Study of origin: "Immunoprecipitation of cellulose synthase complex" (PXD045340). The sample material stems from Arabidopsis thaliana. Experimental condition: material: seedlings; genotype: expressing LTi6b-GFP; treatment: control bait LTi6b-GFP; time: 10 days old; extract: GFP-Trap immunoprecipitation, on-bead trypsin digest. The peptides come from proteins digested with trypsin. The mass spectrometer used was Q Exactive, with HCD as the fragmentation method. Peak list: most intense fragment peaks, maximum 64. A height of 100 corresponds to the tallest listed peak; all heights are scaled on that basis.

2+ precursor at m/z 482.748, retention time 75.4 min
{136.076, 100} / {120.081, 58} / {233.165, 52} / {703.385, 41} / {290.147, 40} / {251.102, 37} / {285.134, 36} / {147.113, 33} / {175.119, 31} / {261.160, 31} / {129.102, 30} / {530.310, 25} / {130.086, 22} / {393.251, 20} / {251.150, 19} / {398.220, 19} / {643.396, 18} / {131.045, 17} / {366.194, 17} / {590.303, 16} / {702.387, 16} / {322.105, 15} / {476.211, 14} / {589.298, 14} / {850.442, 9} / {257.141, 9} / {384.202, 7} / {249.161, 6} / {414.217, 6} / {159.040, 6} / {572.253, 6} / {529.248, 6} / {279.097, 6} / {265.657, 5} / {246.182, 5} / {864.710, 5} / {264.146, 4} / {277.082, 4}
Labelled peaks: 136.076 -> Imm-Y, 120.081 -> Imm-F, 285.134 -> int(HF), 147.113 -> y(1), 129.102 -> y(1)-H2O, 530.310 -> y(4), 130.086 -> y(1)-NH3, 393.251 -> y(3), 251.150 -> int(LH), 398.220 -> int(LHF), 643.396 -> y(5), 131.045 -> a(1), 322.105 -> b(2), 257.141 -> int(HF-CO), 384.202 -> int(HFV), 414.217 -> int(YLH), 159.040 -> b(1), 572.253 -> b(4), 265.657 -> y(4)++, 246.182 -> y(2)
Sequence: [Carbamyl]-DYLHFVK
Chance of being right: 0.80
Other possibilities: none found